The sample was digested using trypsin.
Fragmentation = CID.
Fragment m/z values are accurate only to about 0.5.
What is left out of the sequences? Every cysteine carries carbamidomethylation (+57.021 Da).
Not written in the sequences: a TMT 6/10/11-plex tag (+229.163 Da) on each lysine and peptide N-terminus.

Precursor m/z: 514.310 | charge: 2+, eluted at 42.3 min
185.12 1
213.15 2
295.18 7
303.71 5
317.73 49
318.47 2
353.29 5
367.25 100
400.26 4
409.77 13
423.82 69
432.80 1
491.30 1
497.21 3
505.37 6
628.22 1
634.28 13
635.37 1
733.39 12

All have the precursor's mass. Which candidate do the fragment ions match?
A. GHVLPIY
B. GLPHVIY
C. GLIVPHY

B; GLPHVIY. b and y ions matched: 6 for A, 9 for B and 3 for C.

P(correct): 99%
Matched peaks: {"y2": 295.18, "b4++": 317.73, "b5++": 367.25, "b2": 400.26, "b6++": 423.82, "b3": 497.21, "precursor-H2O++": 505.37, "b4": 634.28, "b4 13C": 635.37, "b5": 733.39}